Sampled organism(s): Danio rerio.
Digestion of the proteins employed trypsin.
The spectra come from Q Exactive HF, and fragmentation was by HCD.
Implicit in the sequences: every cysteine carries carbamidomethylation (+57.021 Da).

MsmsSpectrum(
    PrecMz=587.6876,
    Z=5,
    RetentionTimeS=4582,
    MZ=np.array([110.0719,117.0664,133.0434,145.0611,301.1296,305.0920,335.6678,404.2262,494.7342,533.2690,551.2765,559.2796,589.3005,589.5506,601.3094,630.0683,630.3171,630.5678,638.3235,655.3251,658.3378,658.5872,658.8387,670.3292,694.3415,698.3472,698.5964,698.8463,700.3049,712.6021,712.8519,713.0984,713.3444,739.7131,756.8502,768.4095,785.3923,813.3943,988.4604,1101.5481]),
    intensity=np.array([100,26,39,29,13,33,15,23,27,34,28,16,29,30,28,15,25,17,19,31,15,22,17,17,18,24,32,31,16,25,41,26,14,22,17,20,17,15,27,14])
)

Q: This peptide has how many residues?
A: 25 residues long.

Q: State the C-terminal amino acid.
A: Arginine (R).

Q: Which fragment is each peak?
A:
ion	m/z
y3	404.2262
y4	533.2690
y5	670.3292
y5^2	335.6678
y8	988.4604
y8^2	494.7342
y9	1101.5481
y9^2	551.2765
y11^2	655.3251
y13^2	768.4095
y15^3	601.3094
y19^3	739.7131
y20^3	785.3923
b2	145.0611
b3	305.0920
b12^2	700.3049
b13^2	756.8502
b14^2	813.3943
a2	117.0664
YH internal	301.1296
immonium H	110.0719
immonium C(cam)	133.0434

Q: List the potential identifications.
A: SGCLYHSTVQHELLHALGFNHEQTR
Estimated probability: 0.99